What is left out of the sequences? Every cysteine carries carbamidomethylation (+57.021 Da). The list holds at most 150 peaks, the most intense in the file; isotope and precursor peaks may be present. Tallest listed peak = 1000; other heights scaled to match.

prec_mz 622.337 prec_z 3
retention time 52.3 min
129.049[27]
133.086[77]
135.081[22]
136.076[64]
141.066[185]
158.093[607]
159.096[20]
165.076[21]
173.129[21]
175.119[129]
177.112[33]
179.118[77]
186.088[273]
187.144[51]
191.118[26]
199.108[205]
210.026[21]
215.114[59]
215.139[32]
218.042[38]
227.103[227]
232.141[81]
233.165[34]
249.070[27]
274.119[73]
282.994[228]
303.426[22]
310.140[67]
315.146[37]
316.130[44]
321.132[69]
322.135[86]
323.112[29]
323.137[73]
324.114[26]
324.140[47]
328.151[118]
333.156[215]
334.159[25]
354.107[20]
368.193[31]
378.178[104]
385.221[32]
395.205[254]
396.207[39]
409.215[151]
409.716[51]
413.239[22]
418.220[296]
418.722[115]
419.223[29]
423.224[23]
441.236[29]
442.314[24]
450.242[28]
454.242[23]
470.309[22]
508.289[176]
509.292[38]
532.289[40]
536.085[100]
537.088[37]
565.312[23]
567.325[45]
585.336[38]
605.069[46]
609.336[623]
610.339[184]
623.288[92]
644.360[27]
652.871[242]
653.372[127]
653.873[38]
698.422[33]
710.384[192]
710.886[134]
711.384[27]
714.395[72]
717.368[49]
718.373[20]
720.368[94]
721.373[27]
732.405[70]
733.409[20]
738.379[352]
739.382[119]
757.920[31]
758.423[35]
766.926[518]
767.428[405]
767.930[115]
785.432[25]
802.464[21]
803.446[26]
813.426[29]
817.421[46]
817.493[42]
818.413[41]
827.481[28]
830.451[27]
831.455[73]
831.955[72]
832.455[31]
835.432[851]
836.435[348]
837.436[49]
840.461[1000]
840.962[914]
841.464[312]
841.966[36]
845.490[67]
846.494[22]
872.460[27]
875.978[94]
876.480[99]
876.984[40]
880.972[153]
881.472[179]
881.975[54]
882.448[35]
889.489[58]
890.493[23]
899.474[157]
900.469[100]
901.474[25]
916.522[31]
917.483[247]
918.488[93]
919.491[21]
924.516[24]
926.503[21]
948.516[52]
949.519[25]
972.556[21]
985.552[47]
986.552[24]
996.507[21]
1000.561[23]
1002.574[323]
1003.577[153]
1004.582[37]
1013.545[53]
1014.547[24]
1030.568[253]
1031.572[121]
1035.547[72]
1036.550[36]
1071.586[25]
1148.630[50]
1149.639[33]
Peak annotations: 175.119 y1 +R, 232.141 y2 +G, 395.205 y3 +Y, 508.289 y4 +I, 609.336 y5 +T, 738.379 y6 +E, 835.432 y7 +P, 418.220 y7++, 948.516 y8 +L, 1035.547 y9 +S, 1148.630 y10 +L, 652.871 y11++ +R, 710.384 y12++ +D, 766.926 y13++ +L, 840.461 y14++ +F, 875.978 y15++ +A, 186.088 b2 +NA, 333.156 b3 +F, 717.368 b6 +LDR, 830.451 b7 +L, 917.483 b8 +S, 1030.568 b9 +L, 215.114 y2-NH3, 378.178 y3-NH3, 720.368 y6-H2O, 818.413 y7-NH3, 409.215 y7-H2O++, 644.360 y11-NH3++, 757.920 y13-H2O++, 831.455 y14-H2O++, 315.146 b3-H2O, 316.130 b3-NH3, 813.426 b7-NH3, 899.474 b8-H2O, 450.242 b8-H2O++, 1013.545 b9-NH3, 158.093 a2, 802.464 a7, 889.489 a8, 1002.574 a9, 187.144 int TI-CO, 199.108 int PE-CO, 215.139 int TI, 227.103 int PE, 310.140 int PET-H2O, 328.151 int PET, 385.221 int LDR, 441.236 int LPET, 470.309 int RLSL, 532.289 int FLDR, 136.076 imm Y, 159.096 a2 13C, 334.159 b3 13C, 396.207 y3 13C, 409.716 y7-H2O++ 13C, 418.722 y7++ 13C, 419.223 y7++ 13C2, 509.292 y4 13C, 610.339 y5 13C, 653.372 y11++ 13C, 653.873 y11++ 13C2, 710.886 y12++ 13C, 711.384 y12++ 13C2, 718.373 b6 13C, 721.373 y6-H2O 13C, 739.382 y6 13C, 758.423 y13-H2O++ 13C, 767.428 y13++ 13C, 767.930 y13++ 13C2, 831.955 y14-H2O++ 13C, 832.455 y14-H2O++ 13C2, 836.435 y7 13C, 837.436 y7 13C2, 840.962 y14++ 13C, 841.464 y14++ 13C2, 841.966 y14++ 13C3, 876.480 y15++ 13C, 876.984 y15++ 13C2, 890.493 a8 13C, 918.488 b8 13C, 919.491 b8 13C2, 949.519 y8 13C, 1003.577 a9 13C, 1004.582 a9 13C2, 1014.547 b9-NH3 13C, 1031.572 b9 13C, 1036.550 y9 13C, 1149.639 y10 13C
Sequence: NAFLDRLSLPETIYGR - almost certain
Modifications: none
Formula: C84H133N23O25
Matched intensity: 81%
Cleavages seen: 15 of 15
Protein: Uncharacterized protein (NITINOP_2473, A0A0S4KTS7)
Location: 57-72
Organism: Candidatus Nitrospira

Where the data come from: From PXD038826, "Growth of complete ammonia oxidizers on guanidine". Source organism: Candidatus Nitrospira inopinata. Protease used: trypsin. Tandem mass spectra were obtained on Q Exactive HF by means of HCD fragmentation.